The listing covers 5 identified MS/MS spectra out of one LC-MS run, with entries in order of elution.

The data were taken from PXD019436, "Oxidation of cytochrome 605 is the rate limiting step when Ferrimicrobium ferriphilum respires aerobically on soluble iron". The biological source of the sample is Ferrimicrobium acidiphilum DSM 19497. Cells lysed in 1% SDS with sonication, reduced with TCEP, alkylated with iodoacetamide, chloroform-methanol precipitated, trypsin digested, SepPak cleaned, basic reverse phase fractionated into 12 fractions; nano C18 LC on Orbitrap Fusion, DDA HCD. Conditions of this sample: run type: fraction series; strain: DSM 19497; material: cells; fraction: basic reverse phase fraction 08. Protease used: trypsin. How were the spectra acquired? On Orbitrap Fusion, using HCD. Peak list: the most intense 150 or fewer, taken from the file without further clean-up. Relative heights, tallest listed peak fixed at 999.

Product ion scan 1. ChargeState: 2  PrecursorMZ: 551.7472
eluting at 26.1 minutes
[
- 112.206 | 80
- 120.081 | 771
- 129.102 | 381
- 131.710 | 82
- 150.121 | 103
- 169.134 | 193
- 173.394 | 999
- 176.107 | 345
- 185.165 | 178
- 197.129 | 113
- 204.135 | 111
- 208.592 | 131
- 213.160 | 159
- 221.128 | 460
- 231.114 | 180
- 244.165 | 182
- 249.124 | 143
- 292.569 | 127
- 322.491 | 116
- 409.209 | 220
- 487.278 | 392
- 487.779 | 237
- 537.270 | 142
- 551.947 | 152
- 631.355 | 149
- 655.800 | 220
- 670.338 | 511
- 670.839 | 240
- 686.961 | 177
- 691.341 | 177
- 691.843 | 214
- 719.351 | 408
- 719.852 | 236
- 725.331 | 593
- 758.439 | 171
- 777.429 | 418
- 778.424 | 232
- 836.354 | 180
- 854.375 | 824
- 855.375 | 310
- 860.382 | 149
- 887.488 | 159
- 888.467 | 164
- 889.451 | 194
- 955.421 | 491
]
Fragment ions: Imm-F = 120.081 | y1-H2O = 129.102 | a2 = 221.128 | b2-H2O = 231.114 | b2 = 249.124 | y3 = 409.209 | y4 = 537.270 | y6 = 725.331 | y7 = 854.375 | y7 13C = 855.375 | y8 = 955.421
Proposed peptide: FTEGMQFDK [0.99]
Monoisotopic mass: 1101.4801 Da
Intensity explained: 37%
Species: Ferrimicrobium acidiphilum

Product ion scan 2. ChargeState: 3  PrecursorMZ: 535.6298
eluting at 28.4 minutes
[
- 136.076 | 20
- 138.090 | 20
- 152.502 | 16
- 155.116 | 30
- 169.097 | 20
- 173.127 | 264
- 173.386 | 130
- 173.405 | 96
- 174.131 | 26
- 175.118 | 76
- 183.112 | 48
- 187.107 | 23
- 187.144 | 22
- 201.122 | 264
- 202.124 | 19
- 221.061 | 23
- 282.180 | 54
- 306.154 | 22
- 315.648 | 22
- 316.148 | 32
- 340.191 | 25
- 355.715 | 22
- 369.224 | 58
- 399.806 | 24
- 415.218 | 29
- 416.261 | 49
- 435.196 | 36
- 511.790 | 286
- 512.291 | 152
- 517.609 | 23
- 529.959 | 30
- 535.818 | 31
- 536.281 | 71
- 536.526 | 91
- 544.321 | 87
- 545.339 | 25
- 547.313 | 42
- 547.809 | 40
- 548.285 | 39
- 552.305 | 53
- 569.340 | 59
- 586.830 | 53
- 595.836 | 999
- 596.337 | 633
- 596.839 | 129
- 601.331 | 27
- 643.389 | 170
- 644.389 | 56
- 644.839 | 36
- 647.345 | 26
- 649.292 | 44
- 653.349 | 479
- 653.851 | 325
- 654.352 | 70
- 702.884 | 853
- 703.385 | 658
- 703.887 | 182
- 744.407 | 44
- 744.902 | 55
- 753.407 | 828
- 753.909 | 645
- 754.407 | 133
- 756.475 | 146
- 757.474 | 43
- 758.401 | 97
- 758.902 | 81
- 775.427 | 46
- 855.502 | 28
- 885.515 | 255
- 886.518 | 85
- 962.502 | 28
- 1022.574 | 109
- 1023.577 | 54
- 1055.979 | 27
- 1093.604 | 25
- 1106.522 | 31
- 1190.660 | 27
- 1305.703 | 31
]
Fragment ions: PA internal = 169.097 | a2 = 173.127 | a2 13C = 174.131 | y1 = 175.118 | b2-H2O = 183.112 | b2 = 201.122 | b2 13C = 202.124 | b3-H2O = 282.180 | PAH internal = 306.154 | TVD internal = 316.148 | b4 = 415.218 | y3 = 416.261 | PAHE internal = 435.196 | y8^2+ = 511.790 | y8^2+ 13C = 512.291 | prec-NH3^3+ = 529.959 | y4 = 544.321 | y9^2+ = 547.313 | PAHEI internal = 548.285 | y10-H2O^2+ = 586.830 | y10^2+ = 595.836 | y10^2+ 13C = 596.337 | y10^2+ 13C2 = 596.839 | y5 = 643.389 | y5 13C = 644.389 | y11-NH3^2+ = 644.839 | y11^2+ = 653.349 | y11^2+ 13C = 653.851 | y11^2+ 13C2 = 654.352 | y12^2+ = 702.884 | y12^2+ 13C = 703.385 | y12^2+ 13C2 = 703.887 | y13-H2O^2+ = 744.407 | y13-H2O^2+ 13C = 744.902 | y13^2+ = 753.407 | y13^2+ 13C = 753.909 | y13^2+ 13C2 = 754.407 | y6 = 756.475 | y6 13C = 757.474 | y7 = 885.515 | y7 13C = 886.518 | b9 = 962.502 | y8 = 1022.574 | y8 13C = 1023.577 | y9 = 1093.604 | y10 = 1190.660 | y11 = 1305.703
Proposed peptide: VTVDPAHEIVQIQR [0.99]
Monoisotopic mass: 1603.8682 Da
Intensity explained: 87%
Species: Ferrimicrobium acidiphilum

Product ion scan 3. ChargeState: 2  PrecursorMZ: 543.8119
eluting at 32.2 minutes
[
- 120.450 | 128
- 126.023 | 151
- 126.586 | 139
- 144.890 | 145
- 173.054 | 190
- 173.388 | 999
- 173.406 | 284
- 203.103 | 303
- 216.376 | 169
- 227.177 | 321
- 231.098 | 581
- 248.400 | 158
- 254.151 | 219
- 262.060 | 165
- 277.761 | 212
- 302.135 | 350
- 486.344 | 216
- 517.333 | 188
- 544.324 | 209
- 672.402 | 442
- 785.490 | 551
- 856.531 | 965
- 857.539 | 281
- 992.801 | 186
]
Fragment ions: a2 = 203.103 | b2 = 231.098 | b3 = 302.135 | y4 = 486.344 | y6 = 672.402 | y7 = 785.490 | y8 = 856.531 | y8 13C = 857.539
Proposed peptide: TEALADVLVR [0.90]
Monoisotopic mass: 1085.6081 Da
Intensity explained: 49%
Species: Ferrimicrobium acidiphilum

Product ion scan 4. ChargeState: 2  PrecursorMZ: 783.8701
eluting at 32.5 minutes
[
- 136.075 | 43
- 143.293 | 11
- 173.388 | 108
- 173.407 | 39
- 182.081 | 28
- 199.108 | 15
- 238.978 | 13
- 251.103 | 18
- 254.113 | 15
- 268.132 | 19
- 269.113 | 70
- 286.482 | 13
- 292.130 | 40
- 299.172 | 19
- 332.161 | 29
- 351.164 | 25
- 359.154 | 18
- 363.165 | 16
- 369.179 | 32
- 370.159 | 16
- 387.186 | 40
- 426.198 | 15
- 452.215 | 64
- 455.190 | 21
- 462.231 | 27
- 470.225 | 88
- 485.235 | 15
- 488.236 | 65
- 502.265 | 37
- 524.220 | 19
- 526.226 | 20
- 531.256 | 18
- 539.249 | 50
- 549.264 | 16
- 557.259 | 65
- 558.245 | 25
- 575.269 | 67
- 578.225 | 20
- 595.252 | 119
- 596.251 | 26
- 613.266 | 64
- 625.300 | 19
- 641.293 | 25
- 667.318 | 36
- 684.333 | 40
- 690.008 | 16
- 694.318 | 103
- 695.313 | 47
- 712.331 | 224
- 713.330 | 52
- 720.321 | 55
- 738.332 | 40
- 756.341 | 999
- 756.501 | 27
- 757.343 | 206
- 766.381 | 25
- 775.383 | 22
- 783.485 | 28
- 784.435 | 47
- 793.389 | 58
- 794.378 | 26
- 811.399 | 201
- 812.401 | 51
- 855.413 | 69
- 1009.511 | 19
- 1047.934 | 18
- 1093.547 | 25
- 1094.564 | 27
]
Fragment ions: Imm-Y = 136.075 | y1 = 182.081 | PT internal = 199.108 | y2-H2O = 251.103 | y2 = 269.113 | YQ internal = 292.130 | QAV internal = 299.172 | b3-H2O = 332.161 | YQA internal = 363.165 | y3 = 370.159 | PTST internal = 387.186 | YYQ internal = 455.190 | YQAV internal = 462.231 | PTSTT internal = 488.236 | YYQA internal = 526.226 | y5 = 558.245 | PTSTTS internal = 575.269 | b5 = 641.293 | a6 = 684.333 | b6-H2O = 694.318 | b6 = 712.331 | b6 13C = 713.330 | y7-H2O = 738.332 | y7 = 756.341 | y7 13C = 757.343 | b7-H2O = 793.389 | b7-NH3 = 794.378 | b7 = 811.399 | b7 13C = 812.401 | y8 = 855.413 | b9 = 1009.511
Proposed peptide: VSYYQAVPTSTTSY [0.99]
Monoisotopic mass: 1565.7250 Da
Intensity explained: 67%
Species: Ferrimicrobium acidiphilum

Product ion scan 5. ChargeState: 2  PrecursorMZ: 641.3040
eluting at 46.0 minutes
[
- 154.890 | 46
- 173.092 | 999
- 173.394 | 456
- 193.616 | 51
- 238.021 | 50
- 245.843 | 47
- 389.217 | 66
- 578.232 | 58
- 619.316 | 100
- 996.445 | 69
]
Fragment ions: y2 = 173.092 | GLFA internal = 389.217 | b6 = 619.316 | b9 = 996.445
Proposed peptide: TEGLFAFDDIPG [0.85]
Monoisotopic mass: 1280.5925 Da
Intensity explained: 64%
Species: Ferrimicrobium acidiphilum